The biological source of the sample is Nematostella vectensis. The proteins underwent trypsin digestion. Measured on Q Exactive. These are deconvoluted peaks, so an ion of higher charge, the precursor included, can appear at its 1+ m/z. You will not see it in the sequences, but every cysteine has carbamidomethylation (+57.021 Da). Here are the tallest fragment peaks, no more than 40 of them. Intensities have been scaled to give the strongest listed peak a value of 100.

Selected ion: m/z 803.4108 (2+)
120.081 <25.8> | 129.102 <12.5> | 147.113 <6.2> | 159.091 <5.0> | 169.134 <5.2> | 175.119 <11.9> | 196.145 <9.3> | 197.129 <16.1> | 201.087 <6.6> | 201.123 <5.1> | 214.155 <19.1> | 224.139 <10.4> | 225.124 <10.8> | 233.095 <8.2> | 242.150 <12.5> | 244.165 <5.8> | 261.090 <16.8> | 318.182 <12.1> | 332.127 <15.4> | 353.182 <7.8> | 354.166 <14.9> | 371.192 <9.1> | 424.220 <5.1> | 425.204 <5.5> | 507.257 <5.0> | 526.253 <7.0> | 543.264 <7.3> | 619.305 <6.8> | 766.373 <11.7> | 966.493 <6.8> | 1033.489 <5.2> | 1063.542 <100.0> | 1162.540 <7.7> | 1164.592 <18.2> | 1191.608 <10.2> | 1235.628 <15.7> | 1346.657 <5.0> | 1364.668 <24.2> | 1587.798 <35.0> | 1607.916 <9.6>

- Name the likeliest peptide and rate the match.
  QLEATPTVFSELDR, probability 0.99

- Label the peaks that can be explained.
  * 1063.542 = y9
* 120.081 = imm. F
* 1364.668 = y12
* 214.155 = a2
* 1164.592 = y10
* 1235.628 = y11
* 354.166 = b3-17
* 242.150 = b2
* 175.119 = y1
* 766.373 = y6
* 225.124 = b2-17
* 224.139 = b2-18
* 371.192 = b3
* 353.182 = b3-18
* 526.253 = b5-17
* 966.493 = y8
* 619.305 = y5
* 201.087 = EA internal
* 425.204 = b4-17
* 201.123 = TV internal
* 424.220 = b4-18
* 1346.657 = y12-18

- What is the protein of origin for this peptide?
  glutamyl aminopeptidase (NEMVEDRAFT_v1g207110, A7S5H5), residues 391 to 404.